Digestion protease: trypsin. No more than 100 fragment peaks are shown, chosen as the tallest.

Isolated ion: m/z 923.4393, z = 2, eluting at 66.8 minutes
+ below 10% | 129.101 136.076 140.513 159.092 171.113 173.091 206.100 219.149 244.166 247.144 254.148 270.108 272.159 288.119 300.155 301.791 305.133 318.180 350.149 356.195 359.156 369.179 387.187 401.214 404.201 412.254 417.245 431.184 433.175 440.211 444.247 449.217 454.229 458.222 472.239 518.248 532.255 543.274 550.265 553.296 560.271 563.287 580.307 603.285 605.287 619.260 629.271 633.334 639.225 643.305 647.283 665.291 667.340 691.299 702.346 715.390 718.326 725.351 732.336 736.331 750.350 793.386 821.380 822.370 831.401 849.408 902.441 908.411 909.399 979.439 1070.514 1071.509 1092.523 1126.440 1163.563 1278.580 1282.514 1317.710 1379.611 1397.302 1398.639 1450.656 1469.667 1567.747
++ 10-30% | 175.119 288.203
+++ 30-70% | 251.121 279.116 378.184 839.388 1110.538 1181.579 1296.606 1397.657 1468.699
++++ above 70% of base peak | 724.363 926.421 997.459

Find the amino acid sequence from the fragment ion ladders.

For precursor m/z 923.4393 and charge 2+: neutral mass 1844.864 Da.

Beginning at water plus a proton (19.018), read the y ions from the C-terminus:
y1 175.119: +156.101 = R
y2 288.203: +113.084 = L/I
y3 417.245: +129.042 = E
y4 580.307: +163.062 = Y
y5 667.340: +87.033 = S
y6 724.363: +57.023 = G
y7 839.388: +115.025 = a mass that would fit D
y8 926.421: +87.033 = S
y9 997.459: +71.038 = A
y10 1110.538: +113.079 = L/I
y11 1181.579: +71.041 = A
y12 1296.606: +115.027 = D
y13 1397.657: +101.051 = T
y14 1468.699: +71.042 = A
Last y -> MH+ (whole peptide): 377.17 = an unassigned stretch

Reading from the N-terminal end, the b series starts at a proton (1.007):
b2 279.116: +278.109 = tentatively D + Y, or F + M, order unknown
b3 378.184: +99.068 = V
b4 449.217: +71.033 = A
b5 550.265: +101.048 = T
b6 665.291: +115.026 = D
b7 736.331: +71.040 = A
b8 849.408: +113.077 = L/I

Combined: <gap 278.109>VATDALAS<gap 115.025>GSYELR. These steps give only the mass of each gap. Mass does not tell L from I, so L stands for either.

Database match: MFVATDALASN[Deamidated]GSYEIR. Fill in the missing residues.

278.109: MF, 278.109 by calculation
115.025: N[Deamidated], 115.027 by calculation
Total: 1844.861 Da calculated, 1844.864 Da from the precursor.

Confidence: very high, 99%
Fragment ions: immonium Y 136.076, int VA 171.113, int AT 173.091, y1 175.119, int FV-CO 219.149, int FV 247.144, a2 251.121, int VAT-H2O 254.148, int ATD-H2O 270.108, int VAT 272.159, b2 279.116, int ATD 288.119, y2 288.203, int DAL 300.155, int FVA 318.180, int ATDA 359.156, b3 378.184, int VATD 387.187, y3 417.245, b4 449.217, b5-H2O 532.255, b5 550.265, y4-NH3 563.287, y4 580.307, b6-H2O 647.283, b6 665.291, y5 667.340, b7-H2O 718.326, y6 724.363, b7 736.331, y7-H2O 821.380, y7-NH3 822.370, b8-H2O 831.401, y7 839.388, b8 849.408, b9-H2O 902.441, y8-H2O 908.411, y8-NH3 909.399, y8 926.421, y9-H2O 979.439, y9 997.459, y10-H2O 1092.523, y10 1110.538, y11-H2O 1163.563, y11 1181.579, y12 1296.606, y13 1397.657, y14 1468.699, y15 1567.747